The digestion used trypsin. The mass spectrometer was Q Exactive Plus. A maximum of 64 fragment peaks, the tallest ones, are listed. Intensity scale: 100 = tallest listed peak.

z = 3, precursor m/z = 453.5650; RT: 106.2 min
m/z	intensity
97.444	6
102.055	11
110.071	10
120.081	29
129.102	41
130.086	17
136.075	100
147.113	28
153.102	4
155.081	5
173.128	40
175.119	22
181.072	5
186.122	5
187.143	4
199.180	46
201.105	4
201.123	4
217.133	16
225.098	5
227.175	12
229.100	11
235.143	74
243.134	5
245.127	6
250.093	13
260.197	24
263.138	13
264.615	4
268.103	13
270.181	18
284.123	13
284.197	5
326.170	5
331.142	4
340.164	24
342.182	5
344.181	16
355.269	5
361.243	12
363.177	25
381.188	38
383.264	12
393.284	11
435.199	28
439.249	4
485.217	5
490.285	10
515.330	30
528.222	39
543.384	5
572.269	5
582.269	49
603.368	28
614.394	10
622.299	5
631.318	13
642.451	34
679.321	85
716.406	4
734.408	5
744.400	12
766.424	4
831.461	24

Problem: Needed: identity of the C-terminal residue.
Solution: K, lysine.

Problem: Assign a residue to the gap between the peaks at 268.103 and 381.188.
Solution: The spacing comes out at 113.085. That corresponds to leucine or isoleucine (L/I), residue mass 113.084.

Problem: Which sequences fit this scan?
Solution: {"[Carbamyl]-HSLM[Oxidation]PMLETLK": 0.90}

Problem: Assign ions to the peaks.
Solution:
129.102  y1-H2O
528.222  b4
381.188  b3
147.113  y1
435.199  b7(2+)
603.368  y5
363.177  b3-H2O
260.197  y2
831.461  y7
130.086  y1-NH3
344.181  internal LET
250.093  b2-H2O
268.103  b2
361.243  y3
102.055  imm E
110.071  imm H
490.285  y4
181.072  b1
326.170  internal LET-H2O
572.269  internal PMLET
342.182  internal PML
734.408  y6
264.615  b4(2+)

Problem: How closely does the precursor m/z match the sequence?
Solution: m/z calculated: 453.5651. Resulting error: -0.2 ppm.

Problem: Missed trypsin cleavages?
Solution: None.